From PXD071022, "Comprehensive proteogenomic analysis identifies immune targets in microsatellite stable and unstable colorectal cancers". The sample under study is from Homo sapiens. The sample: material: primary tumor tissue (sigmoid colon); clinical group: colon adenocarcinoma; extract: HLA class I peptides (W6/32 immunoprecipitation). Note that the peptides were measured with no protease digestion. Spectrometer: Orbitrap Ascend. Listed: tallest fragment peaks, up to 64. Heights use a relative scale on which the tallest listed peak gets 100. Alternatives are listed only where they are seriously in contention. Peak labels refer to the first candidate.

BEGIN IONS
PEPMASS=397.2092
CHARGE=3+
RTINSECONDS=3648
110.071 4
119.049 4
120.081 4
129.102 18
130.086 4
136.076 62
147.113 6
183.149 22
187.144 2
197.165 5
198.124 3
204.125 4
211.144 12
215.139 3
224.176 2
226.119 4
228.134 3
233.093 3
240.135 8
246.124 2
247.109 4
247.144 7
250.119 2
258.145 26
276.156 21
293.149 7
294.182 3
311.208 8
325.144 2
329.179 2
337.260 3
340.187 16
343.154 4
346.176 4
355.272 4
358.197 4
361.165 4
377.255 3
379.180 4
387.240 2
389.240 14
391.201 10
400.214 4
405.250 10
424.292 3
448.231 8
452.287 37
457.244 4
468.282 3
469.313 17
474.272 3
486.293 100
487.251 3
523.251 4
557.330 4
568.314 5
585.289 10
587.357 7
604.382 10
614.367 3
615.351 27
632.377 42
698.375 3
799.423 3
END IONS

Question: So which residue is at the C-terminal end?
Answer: Tryptophan, written W.

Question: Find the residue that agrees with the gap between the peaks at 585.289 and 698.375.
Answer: The step is 113.086; leucine or isoleucine (L/I) has residue mass 113.084 and matches it.

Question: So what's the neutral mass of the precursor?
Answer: 1188.606 Da, where the mass equals 3 times (m/z − 1.00728).

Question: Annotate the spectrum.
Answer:
* 448.23 = y3 +SRW
* 585.29 = y4 +H
* 293.15 = y4++
* 698.38 = y5 +L
* 799.42 = y6 +T
* 400.21 = y6++
* 391.20 = b3 +QYV
* 110.07 = imm. H
* 136.08 = imm. Y

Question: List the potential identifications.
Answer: QYVTLHSRW [fairly confident]
Another precursor seems to contribute: KLLNYAPLEK, 3+, precursor 396.90. Ions: y1 147.11, y2 276.16, b3 355.27, y3 389.24, b4 469.31, y4 486.29, y5 557.33, b5 632.38